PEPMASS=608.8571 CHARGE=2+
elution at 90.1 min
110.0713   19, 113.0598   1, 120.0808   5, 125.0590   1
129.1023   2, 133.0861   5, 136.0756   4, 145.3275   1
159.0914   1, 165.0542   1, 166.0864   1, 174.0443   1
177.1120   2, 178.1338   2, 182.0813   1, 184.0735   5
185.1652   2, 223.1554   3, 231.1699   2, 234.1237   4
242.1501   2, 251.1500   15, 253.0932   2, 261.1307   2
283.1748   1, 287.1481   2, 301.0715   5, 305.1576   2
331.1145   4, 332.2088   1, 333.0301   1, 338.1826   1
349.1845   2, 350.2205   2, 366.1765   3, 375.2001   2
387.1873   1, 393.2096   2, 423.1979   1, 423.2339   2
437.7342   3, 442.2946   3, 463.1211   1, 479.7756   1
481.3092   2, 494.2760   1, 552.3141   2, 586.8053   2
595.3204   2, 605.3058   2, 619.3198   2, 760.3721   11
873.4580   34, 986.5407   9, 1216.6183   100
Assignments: y2 at 231.17 | y4 at 481.31 | y10^2+ at 552.31 | b2 at 251.15 | b3 at 366.18 | b4 at 423.20 | b8 at 873.46 | b9 at 986.54 | y6-18^2+ at 332.21 | b6-18 at 619.32 | a2 at 223.16 | a3 at 338.18 | VHL internal at 350.22 | DGLT internal at 387.19 | H immonium at 110.07
Peptide: IHDGLTVHLVI
Match confidence: 99%
Elemental formula: C56H93N15O15
Mass error: +1.7 ppm
Residues the ladder does not order: L5-V7, V10-I11

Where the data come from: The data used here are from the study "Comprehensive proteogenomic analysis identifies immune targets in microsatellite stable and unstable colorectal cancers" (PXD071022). Organism: Homo sapiens. Take into account that no protease digestion was applied to these peptides. The measurements were made on Orbitrap Ascend.